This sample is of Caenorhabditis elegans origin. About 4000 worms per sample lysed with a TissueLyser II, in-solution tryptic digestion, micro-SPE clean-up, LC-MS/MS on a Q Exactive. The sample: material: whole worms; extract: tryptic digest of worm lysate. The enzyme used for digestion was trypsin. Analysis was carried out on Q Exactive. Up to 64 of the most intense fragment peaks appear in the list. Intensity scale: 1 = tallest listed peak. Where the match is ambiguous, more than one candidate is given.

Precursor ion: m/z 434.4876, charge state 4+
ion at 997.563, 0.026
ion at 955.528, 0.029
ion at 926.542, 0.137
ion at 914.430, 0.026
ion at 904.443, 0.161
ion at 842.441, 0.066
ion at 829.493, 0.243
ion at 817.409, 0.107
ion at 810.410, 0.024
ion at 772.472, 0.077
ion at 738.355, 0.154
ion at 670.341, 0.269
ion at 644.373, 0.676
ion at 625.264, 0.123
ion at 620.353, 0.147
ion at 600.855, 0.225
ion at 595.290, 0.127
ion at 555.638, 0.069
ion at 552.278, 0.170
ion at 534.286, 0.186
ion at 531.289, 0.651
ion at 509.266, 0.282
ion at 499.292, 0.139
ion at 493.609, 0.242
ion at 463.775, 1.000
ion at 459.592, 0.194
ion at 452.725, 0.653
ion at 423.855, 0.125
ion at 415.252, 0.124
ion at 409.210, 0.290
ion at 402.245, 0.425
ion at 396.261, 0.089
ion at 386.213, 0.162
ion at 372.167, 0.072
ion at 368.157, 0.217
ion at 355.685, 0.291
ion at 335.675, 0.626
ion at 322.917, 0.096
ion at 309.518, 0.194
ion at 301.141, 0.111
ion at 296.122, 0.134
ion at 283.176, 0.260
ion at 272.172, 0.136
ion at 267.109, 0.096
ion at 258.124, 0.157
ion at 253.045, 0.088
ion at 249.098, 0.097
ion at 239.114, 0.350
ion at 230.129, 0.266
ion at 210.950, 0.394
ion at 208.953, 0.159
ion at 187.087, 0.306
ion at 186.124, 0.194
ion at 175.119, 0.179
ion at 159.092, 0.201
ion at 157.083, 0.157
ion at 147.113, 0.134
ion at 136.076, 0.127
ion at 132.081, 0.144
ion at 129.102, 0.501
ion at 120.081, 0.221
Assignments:
| m/z | ion |
|---|---|
| 463.78 | y9++ |
| 644.37 | y6+ |
| 531.29 | y5+ |
| 402.25 | y4+ |
| 230.13 | a2+ |
| 283.18 | int PGK |
| 829.49 | y8+ |
| 368.16 | int THE |
| 159.09 | Imm-W |
| 459.59 | y13+++ |
| 309.52 | y9+++ |
| 175.12 | y1+ |
| 258.12 | b2+ |
| 738.36 | b6+ |
| 620.35 | y12++ |
| 499.29 | y10++ |
| 926.54 | y9+ |
| 415.25 | y8++ |
| 625.26 | b5+ |
| 396.26 | int PGKL |
| 772.47 | y7+ |
What it could be: {"AWTHELAPGKLEGGLR": "almost certain, 99%"}
Calculated mass: 1733.9213 Da
Matched intensity: 42%
Backbone bonds with an ion: 12 of 15
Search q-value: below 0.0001
Protein: NADP-dependent oxidoreductase domain-containing protein (C07D8.6, P91020)
Position in protein: 82-97
Species: Caenorhabditis elegans
Precursor neutral mass: 1733.921 Da
Residues the ladder does not order: A1-W2, G13-L15
Probably mixed in: NGDISFHFNPR, 3+, precursor 435.21. Ions: y2+ 272.17, y3+ 386.21, y5+ 670.34, y6+ 817.41, y7+ 904.44